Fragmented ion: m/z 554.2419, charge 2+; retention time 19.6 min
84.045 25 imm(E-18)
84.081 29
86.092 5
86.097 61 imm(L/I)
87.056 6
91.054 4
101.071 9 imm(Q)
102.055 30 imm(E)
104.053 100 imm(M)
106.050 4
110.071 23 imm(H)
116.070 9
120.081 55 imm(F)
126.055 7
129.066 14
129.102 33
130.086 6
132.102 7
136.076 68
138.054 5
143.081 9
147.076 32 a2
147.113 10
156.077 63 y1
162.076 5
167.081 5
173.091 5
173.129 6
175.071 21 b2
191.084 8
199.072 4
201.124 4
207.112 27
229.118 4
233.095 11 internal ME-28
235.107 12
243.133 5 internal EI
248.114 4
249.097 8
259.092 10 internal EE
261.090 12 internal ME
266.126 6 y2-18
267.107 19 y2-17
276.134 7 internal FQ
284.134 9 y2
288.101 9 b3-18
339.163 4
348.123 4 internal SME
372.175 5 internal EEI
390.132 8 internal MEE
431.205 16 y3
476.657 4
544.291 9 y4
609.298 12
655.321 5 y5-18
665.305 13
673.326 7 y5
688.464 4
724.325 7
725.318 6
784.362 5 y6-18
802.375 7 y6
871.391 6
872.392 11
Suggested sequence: SSMEEIFQH
Probability correct: 99%
Formula: C47H70N12O17S
Organism: Homo sapiens
Precursor neutral mass: 1106.469 Da
Order not shown by the fragments: none

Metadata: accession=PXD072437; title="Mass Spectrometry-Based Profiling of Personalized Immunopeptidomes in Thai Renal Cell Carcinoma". This sample is of Homo sapiens origin. Sample details: material: kidney tumour tissue; clinical group: renal cell carcinoma; extract: HLA class I immunopeptides (W6/32 immunoprecipitation); fraction: 3. Enzyme field: none; sample not digested. The measurements were made on Q Exactive HF.